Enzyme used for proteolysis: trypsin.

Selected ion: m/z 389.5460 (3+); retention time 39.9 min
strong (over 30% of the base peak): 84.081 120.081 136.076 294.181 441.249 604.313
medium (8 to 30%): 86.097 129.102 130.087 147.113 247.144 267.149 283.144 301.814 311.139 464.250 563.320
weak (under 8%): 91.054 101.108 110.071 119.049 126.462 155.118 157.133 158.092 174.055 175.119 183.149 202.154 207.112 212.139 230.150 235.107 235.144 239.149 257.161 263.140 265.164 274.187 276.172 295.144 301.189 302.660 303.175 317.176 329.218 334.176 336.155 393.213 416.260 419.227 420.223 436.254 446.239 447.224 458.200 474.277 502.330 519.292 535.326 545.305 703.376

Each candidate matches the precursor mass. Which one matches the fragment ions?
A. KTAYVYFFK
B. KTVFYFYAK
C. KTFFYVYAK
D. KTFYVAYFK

Candidate A, KTAYVYFFK.

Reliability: confident
Ions assigned:
147.113 → y_1
294.181 → y_2
441.249 → y_3
604.313 → y_4
302.660 → y_4^2
703.376 → y_5
230.150 → b_2
301.189 → b_3
464.250 → b_4
563.320 → b_5
129.102 → y_1-18
130.087 → y_1-17
276.172 → y_2-18
212.139 → b_2-18
446.239 → b_4-18
447.224 → b_4-17
545.305 → b_5-18
101.108 → a_1
202.154 → a_2
436.254 → a_4
535.326 → a_5
207.112 → AY-28 internal
235.107 → AY internal
235.144 → YV-28 internal
263.140 → YV internal
267.149 → FF-28 internal
283.144 → YF-28 internal
295.144 → FF internal
311.139 → YF internal
334.176 → AYV internal
336.155 → TAY internal
84.081 → immonium K-17
120.081 → immonium F
136.076 → immonium Y